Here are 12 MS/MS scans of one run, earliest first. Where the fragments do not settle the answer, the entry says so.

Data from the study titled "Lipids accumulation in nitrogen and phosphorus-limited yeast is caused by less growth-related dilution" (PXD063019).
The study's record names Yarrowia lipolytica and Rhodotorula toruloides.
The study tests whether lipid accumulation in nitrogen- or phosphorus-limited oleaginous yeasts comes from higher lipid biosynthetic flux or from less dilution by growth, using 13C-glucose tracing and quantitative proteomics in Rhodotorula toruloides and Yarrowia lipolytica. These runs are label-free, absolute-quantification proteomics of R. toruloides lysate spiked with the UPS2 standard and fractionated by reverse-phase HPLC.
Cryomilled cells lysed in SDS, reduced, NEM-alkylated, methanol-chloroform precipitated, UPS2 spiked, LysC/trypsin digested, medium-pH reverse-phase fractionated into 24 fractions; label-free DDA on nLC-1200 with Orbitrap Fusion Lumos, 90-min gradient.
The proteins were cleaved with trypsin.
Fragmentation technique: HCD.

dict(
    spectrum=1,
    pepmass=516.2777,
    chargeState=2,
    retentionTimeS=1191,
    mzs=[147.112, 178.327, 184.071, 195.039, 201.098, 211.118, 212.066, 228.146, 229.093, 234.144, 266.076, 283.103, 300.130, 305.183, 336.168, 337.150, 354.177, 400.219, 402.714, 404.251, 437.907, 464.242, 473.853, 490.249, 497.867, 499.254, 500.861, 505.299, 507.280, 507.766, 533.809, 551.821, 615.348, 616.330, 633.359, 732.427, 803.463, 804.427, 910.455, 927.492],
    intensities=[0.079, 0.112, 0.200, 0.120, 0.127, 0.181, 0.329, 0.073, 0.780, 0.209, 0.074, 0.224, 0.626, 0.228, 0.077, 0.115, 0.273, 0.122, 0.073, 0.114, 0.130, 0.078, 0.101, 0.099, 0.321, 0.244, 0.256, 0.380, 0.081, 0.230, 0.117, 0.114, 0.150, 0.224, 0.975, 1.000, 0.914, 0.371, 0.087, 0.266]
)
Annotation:
147.112 y_1
234.144 y_2
305.183 y_3
404.251 y_4
505.299 y_5
633.359 y_6
732.427 y_7
803.463 y_8
229.093 b_2
300.130 b_3
615.348 y_6-H2O
616.330 y_6-NH3
212.066 b_2-NH3
283.103 b_3-NH3
201.098 a_2
507.766 parent-NH3++
400.219 int. AVQT
Match: NNAVQTVASK, firm, 99%
Modified residues: none | Calculated mass: 1030.5407 Da | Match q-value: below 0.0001

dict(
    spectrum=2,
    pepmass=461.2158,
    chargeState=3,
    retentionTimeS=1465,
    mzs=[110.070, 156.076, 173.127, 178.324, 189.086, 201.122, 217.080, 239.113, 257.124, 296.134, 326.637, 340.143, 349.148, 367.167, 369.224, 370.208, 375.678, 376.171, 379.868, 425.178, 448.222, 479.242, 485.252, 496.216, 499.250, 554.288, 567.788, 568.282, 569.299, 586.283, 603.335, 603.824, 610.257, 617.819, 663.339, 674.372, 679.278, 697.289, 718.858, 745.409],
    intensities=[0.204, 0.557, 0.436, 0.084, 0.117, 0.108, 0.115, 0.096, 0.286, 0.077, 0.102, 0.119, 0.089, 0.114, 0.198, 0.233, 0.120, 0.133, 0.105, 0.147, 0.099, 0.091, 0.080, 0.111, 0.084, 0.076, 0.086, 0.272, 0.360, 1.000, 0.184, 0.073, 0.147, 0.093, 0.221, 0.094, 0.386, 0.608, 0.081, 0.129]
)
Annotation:
156.076 y_1
257.124 y_2
370.208 y_3
499.250 y_4
586.283 y_5
296.134 b_3
425.178 b_4
496.216 b_5
610.257 b_6
697.289 b_7
349.148 b_7++
239.113 y_2-H2O
679.278 b_7-H2O
340.143 b_7-H2O++
189.086 int. SE-CO
217.080 int. SE
110.070 immonium H
Match: ASHEANSVSELTH, firm, 99%
Modified residues: none | Calculated mass: 1380.6270 Da | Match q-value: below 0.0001

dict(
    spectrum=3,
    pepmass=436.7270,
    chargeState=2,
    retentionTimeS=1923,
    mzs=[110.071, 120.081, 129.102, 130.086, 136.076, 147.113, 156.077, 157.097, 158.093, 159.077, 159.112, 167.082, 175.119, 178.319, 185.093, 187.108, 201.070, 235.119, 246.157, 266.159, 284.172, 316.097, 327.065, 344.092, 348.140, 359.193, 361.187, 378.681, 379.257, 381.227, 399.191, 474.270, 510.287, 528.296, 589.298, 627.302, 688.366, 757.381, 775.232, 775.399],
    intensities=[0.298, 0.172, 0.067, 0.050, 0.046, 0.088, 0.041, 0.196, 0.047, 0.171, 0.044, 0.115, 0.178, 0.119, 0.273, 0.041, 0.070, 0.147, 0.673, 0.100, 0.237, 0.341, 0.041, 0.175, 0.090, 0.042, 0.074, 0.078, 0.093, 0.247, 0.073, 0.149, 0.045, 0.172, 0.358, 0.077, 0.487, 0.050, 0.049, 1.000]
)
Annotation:
175.119 y_1
246.157 y_2
361.187 y_3
474.270 y_4
589.298 y_5
688.366 y_6
775.399 y_7
185.093 b_2
399.191 b_4
627.302 b_6
158.093 y_1-NH3
757.381 y_7-H2O
167.082 b_2-H2O
157.097 a_2
159.112 int. SV-CO
187.108 int. SV
Match: PSVDLDAR, firm, 99%
Modified residues: none | Calculated mass: 871.4399 Da | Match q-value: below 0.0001

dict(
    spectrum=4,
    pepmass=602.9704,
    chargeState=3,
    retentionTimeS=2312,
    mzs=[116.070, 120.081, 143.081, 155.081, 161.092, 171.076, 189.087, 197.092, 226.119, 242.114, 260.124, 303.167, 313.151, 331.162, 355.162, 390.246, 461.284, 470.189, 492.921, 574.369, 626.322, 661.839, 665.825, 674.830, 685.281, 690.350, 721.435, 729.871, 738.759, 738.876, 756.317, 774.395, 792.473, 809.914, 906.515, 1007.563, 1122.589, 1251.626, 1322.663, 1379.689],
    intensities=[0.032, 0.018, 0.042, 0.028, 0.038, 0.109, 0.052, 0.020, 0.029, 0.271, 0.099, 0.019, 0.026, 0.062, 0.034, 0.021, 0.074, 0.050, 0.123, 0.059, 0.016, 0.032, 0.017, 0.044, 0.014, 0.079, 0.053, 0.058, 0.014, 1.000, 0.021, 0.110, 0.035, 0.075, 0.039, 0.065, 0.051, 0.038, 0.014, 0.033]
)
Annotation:
390.246 y_3
461.284 y_4
574.369 y_5
721.435 y_6
792.473 y_7
906.515 y_8
1007.563 y_9
1122.589 y_10
1251.626 y_11
626.322 y_11++
1322.663 y_12
661.839 y_12++
1379.689 y_13
690.350 y_13++
738.876 y_14++
774.395 y_15++
809.914 y_16++
189.087 b_2
260.124 b_3
331.162 b_4
729.871 y_14-H2O++
171.076 b_2-H2O
242.114 b_3-H2O
313.151 b_4-H2O
161.092 a_2
303.167 a_4
143.081 int. AA
155.081 int. PG
226.119 int. APG
355.162 int. PGAE
470.189 int. PGAED
120.081 immonium F
Match: STAAPGAEDTNAFIASRK, firm, 99%
Modified residues: none | Calculated mass: 1805.8908 Da | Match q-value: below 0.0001

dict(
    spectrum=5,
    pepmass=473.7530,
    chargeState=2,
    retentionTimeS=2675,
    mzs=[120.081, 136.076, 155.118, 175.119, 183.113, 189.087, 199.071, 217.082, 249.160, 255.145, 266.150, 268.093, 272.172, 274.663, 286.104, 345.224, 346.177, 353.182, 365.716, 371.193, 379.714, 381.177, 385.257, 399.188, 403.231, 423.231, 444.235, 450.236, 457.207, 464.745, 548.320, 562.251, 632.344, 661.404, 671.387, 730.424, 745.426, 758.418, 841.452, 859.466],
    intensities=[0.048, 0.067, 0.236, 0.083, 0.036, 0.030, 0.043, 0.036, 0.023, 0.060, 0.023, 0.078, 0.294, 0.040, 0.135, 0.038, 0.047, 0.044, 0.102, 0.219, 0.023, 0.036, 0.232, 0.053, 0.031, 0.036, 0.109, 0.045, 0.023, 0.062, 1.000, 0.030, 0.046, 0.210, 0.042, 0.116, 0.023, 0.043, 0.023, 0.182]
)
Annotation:
175.119 y_1
272.172 y_2
385.257 y_3
548.320 y_4
274.663 y_4++
661.404 y_5
730.424 y_6
365.716 y_6++
859.466 y_7
217.082 b_2
286.104 b_3
399.188 b_4
562.251 b_5
255.145 y_2-NH3
266.150 y_4-NH3++
841.452 y_7-H2O
199.071 b_2-H2O
268.093 b_3-H2O
381.177 b_4-H2O
189.087 a_2
371.193 a_4
464.745 parent-H2O++
155.118 int. S[-18.0106]I-CO
183.113 int. S[-18.0106]I
346.177 int. S[-18.0106]IY
136.076 immonium Y
Match: SES[-18.0106]IYIPR, good, 90%
Modified residues: dehydration on S3 | Calculated mass: 945.4920 Da | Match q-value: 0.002

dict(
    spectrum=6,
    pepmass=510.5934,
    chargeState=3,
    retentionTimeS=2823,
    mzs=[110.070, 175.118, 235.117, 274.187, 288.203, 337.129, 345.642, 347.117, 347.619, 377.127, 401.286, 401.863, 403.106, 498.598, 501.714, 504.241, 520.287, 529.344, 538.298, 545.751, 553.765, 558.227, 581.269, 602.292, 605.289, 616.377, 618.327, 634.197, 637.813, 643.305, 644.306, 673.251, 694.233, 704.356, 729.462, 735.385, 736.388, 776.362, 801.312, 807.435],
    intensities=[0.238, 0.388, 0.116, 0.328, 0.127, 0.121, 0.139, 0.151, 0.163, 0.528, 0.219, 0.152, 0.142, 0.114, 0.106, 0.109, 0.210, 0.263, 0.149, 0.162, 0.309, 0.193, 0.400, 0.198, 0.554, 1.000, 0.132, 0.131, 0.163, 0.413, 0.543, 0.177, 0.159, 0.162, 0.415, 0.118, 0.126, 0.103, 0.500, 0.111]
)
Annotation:
175.118 y_1
288.203 y_2
401.286 y_3
529.344 y_4
616.377 y_5
729.462 y_6
558.227 b_5
673.251 b_6
337.129 b_6++
801.312 b_7
Match: GRDNN[+0.9840]DQLSQIIR, tentative, 50%; or GRDN[+0.9840]NDQLSQIIR, tentative, 45%
The fragments leave the site open.

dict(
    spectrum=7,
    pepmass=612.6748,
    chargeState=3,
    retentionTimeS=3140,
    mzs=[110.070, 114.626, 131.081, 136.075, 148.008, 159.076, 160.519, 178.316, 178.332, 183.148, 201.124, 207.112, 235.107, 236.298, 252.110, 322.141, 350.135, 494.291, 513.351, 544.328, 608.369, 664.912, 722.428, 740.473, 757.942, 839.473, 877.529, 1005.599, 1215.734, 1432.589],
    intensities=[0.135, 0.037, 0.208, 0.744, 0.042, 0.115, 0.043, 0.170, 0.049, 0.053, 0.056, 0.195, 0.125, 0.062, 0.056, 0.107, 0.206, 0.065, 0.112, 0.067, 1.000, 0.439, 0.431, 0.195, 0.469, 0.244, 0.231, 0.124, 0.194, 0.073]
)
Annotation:
513.351 y_4
740.473 y_7
877.529 y_8
1005.599 y_9
1215.734 y_11
608.369 y_11++
664.912 y_12++
722.428 y_13++
757.942 y_14++
839.473 y_15++
159.076 b_2
322.141 b_3
131.081 a_2
207.112 int. AY-CO
235.107 int. AY
252.110 int. HGG
350.135 int. YAD
110.070 immonium H
136.075 immonium Y
Match: SAYADLPIQHGGIPLRK, firm, 99%
Modified residues: none | Calculated mass: 1835.0054 Da | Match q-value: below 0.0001

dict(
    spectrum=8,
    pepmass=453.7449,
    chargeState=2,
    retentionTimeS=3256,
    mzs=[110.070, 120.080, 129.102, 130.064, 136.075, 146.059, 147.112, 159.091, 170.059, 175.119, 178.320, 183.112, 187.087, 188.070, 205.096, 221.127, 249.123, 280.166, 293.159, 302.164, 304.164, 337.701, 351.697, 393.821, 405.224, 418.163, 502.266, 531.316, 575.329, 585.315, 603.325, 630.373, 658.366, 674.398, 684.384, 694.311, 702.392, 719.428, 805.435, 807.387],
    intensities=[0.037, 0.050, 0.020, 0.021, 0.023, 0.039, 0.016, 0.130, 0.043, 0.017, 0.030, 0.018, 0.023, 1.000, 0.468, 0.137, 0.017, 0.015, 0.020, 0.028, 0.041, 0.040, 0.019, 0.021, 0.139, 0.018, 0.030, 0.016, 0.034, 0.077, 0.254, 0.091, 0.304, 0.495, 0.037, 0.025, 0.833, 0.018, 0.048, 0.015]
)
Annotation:
205.096 y_1
304.164 y_2
502.266 y_4
658.366 y_5
805.435 y_6
249.123 b_2
405.224 b_3
603.325 b_5
302.164 b_5++
702.392 b_6
351.697 b_6++
187.087 y_1-H2O
585.315 b_5-H2O
293.159 b_5-H2O++
684.384 b_6-H2O
221.127 a_2
575.329 a_5
674.398 a_6
120.080 immonium F
159.091 immonium W
Match: TFRPTVW, firm, 98%
Modified residues: none | Calculated mass: 905.4759 Da | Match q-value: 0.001

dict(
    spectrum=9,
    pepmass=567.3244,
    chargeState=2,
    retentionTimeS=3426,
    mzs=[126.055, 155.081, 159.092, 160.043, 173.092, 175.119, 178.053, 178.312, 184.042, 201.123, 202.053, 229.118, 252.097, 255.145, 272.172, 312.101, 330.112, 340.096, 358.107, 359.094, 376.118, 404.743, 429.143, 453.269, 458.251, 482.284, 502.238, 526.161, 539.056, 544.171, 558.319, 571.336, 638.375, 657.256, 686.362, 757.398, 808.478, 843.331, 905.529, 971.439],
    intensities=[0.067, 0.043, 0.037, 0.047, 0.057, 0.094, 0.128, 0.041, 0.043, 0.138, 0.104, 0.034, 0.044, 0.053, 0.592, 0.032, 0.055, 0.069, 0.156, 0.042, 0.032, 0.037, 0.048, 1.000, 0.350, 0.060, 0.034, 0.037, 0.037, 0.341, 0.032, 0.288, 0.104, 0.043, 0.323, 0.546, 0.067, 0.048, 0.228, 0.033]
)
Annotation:
175.119 y_1
482.284 y_4
638.375 y_6
808.478 y_8
404.743 y_8++
905.529 y_9
453.269 y_9++
229.118 b_2
201.123 a_2
558.319 parent-H2O++
Match: EVPGLGVHGLR, firm, 99%
Modified residues: none | Calculated mass: 1132.6353 Da | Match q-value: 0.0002

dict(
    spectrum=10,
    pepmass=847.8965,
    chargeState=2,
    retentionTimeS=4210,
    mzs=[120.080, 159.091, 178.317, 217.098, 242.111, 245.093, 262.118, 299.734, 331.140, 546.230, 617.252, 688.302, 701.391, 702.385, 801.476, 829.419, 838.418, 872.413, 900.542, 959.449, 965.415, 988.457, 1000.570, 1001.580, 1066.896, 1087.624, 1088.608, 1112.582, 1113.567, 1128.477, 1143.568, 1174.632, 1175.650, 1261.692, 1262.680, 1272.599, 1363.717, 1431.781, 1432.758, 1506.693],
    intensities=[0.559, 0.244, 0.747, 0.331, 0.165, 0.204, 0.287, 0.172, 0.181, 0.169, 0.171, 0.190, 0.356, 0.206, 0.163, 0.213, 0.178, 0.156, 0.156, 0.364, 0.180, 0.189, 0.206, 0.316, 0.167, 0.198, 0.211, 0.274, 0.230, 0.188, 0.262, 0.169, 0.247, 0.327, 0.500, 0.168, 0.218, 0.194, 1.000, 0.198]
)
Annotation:
617.252 y_6
688.302 y_7
872.413 y_9
959.449 y_10
1143.568 y_12
1272.599 y_13
1506.693 y_15
242.111 b_3-H2O
Match: TSAYEALSALATHSASD, good, 90%
Modified residues: none | Calculated mass: 1693.7795 Da | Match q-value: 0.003

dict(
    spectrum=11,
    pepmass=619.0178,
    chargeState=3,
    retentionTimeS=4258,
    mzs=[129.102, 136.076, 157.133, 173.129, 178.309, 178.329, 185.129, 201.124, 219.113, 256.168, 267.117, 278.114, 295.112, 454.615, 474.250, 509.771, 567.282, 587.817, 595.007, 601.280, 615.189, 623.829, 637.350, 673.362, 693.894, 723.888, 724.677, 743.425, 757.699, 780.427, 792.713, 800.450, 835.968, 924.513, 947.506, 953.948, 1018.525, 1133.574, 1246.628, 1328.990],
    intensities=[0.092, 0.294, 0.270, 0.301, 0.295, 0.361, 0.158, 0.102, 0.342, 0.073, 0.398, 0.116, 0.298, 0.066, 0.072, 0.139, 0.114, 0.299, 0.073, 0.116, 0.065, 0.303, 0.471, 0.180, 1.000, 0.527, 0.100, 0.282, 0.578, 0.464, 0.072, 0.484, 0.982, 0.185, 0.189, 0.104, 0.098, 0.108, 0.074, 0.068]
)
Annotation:
587.817 y_11++
637.350 y_12++
693.894 y_13++
743.425 y_14++
800.450 y_15++
835.968 y_16++
185.129 b_2
256.168 b_3
157.133 a_2
Match: ALANVLVSTLSPDAATRR, good, 90%
Modified residues: none | Calculated mass: 1854.0323 Da | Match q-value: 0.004

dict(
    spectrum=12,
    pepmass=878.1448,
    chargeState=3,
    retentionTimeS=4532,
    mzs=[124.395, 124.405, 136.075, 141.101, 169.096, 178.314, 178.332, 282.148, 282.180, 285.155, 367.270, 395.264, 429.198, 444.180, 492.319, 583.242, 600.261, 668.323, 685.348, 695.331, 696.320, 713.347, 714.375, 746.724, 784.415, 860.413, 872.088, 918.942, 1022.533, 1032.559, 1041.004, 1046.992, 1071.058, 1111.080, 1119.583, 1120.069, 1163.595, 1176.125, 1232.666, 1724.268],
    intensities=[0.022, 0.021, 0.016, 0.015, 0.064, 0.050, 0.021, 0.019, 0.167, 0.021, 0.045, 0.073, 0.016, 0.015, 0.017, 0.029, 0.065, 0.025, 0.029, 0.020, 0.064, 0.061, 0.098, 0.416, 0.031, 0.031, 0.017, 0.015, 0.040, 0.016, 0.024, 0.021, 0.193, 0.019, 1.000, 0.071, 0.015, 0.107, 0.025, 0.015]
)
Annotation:
1022.533 y_21++
1071.058 y_22++
1119.583 y_23++
1176.125 y_24++
784.415 y_24+++
1232.666 y_25++
169.096 b_2
282.180 b_3
395.264 b_4
492.319 b_5
1111.080 y_23-NH3++
141.101 a_2
367.270 a_4
Match: PAILPPPGLAALSQGPRPSSASGFSTR, tentative, 60%; or something else, tentative, 40%